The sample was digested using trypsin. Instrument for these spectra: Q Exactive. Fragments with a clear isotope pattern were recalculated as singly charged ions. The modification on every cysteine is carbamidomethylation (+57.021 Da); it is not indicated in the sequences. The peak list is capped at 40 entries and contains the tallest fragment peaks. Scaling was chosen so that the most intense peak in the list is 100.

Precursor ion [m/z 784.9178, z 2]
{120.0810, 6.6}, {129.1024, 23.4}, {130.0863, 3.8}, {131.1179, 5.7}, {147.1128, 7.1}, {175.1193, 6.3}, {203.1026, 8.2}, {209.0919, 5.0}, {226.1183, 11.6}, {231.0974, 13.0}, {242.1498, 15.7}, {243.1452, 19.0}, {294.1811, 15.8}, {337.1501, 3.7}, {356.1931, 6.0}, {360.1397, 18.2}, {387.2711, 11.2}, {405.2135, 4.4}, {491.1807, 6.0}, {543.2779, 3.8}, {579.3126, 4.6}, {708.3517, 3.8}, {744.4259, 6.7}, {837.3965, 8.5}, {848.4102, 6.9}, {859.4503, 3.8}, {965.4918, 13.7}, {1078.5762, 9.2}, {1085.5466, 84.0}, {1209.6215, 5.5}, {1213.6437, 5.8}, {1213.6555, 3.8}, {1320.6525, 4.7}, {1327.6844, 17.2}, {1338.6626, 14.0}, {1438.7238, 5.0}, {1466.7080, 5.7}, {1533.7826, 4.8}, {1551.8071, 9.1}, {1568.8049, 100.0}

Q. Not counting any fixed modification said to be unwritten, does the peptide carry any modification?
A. None.

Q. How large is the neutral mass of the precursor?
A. 1567.821 Da. Working: subtract the proton mass 1.00728 from the m/z, then multiply by 2.

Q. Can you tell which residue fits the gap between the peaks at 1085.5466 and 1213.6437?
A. The step is 128.0971; lysine (K) has residue mass 128.0950 and matches it.

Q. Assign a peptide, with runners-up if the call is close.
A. LQNKPEDEIDVLR (confidence 99%)

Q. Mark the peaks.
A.
mz,ion
175.1193,y1
242.1498,b2
356.1931,b3
387.2711,y3
543.2779,y9(2+)
744.4259,y6
859.4503,y7
1085.5466,y9
1213.6437,y10
1327.6844,y11
1438.7238,y12-NH3

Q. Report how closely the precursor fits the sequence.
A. The calculated value is m/z 784.9176, and the resulting error is +0.3 ppm.

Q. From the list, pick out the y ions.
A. y1, y3, y6, y7, y9, y10 and y11.

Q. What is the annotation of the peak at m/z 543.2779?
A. m/z 543.2779, ion y9(2+), the last 9 residues (PEDEIDVLR), charge 2+.

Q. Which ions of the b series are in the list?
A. b2 and b3.